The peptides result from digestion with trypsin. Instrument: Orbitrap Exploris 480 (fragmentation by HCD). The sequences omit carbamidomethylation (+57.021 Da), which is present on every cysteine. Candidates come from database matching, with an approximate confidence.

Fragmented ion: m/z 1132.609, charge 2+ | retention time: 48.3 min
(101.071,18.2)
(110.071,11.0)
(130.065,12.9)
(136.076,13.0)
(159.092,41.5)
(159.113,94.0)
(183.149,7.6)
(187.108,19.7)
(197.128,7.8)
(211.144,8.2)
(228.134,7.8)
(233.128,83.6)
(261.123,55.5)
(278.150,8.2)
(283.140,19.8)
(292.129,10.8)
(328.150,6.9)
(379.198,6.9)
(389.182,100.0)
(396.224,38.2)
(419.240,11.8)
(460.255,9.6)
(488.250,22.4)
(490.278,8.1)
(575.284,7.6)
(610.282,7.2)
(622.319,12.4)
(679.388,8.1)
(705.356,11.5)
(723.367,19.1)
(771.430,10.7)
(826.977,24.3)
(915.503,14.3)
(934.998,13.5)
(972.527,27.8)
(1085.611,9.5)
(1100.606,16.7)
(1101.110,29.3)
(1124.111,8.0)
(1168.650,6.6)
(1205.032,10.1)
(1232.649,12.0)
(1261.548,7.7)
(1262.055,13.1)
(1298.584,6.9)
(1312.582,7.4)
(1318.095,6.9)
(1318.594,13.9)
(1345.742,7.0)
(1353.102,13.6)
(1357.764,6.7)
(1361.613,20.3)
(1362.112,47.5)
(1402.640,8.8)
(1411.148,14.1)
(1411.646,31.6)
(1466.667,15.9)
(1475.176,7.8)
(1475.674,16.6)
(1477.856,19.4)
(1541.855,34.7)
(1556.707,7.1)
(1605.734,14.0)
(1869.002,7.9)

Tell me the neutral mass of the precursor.
2263.203 Da, from (m/z − 1.00728) × 2.

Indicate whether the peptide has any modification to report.
Yes, it is modified: oxidation on M11.

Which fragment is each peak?
183.15 = a2; 211.14 = b2; 283.14 = PAN internal; 328.15 = PET internal; 379.20 = b4-17; 396.22 = b4; 419.24 = y3; 490.28 = y4; 610.28 = PANPET internal; 622.32 = b6; 705.36 = b7-18; 723.37 = b7; 771.43 = y15^2; 915.50 = y9; 935.00 = y18^2; 972.53 = y10; 1085.61 = y11; 1100.61 = prec-64^2; 1101.11 = prec-64^2 iso1; 1168.65 = y12-64; 1232.65 = y12; 1345.74 = y13; 1477.86 = y15-64; 1541.86 = y15; 1869.00 = y18

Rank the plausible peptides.
LPANPETPVIM[Oxidation]IGPGTGIAPFR
Certainty: 0.99

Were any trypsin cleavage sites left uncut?
Count: 0.